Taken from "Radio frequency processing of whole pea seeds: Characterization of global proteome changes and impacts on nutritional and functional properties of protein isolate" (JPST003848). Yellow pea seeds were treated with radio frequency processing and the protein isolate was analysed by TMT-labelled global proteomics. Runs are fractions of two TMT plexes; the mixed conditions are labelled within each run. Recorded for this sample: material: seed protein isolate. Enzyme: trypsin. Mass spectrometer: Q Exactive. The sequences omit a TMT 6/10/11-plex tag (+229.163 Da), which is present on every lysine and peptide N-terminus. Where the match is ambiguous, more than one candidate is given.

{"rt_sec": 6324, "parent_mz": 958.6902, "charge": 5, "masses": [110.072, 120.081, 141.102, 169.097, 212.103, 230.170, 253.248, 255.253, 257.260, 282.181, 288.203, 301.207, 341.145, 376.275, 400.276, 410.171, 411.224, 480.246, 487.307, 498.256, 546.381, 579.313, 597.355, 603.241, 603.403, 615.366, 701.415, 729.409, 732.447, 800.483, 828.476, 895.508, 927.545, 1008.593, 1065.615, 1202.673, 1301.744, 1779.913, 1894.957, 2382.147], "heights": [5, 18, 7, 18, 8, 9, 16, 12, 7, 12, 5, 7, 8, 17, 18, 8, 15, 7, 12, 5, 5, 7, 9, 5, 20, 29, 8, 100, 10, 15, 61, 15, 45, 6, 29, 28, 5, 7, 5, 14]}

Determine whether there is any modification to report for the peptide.
None.

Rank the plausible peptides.
AVSQNVVPALESVFFDLNFTPNEFDSFDEVHGLYEGGIK, almost certain, 99%

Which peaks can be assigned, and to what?
y1 at 376.275 | y3 at 546.381 | y4 at 603.403 | y5 at 732.447 | y6 at 895.508 | y7 at 1008.593 | y8 at 1065.615 | y9 at 1202.673 | y10 at 1301.744 | y14 at 1779.913 | y19 at 2382.147 | b1 at 301.207 | b2 at 400.276 | b3 at 487.307 | b4 at 615.366 | b5 at 729.409 | b6 at 828.476 | b7 at 927.545 | b4-H2O at 597.355 | a5 at 701.415 | a6 at 800.483 | internal-PA-CO at 141.102 | internal-PA at 169.097 | internal-PN at 212.103 | internal-PAL at 282.181 | internal-PNE at 341.145 | internal-FFD at 410.171 | internal-PALE at 411.224 | internal-PALES at 498.256 | internal-PNEFD at 603.241 | Imm-H at 110.072 | Imm-F at 120.081 | whole tag at 230.170

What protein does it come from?
Seed linoleate 9S-lipoxygenase-3 (LOX1.3, P09918, Pisum sativum), residues 282 to 320; it is shared, with other genes numbering 1.

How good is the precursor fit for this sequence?
The calculated m/z equals 958.6874; accordingly, the error equals +2.9 ppm.

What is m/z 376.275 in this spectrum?
m/z 376.275: y1, the last residue (K), charge 1+.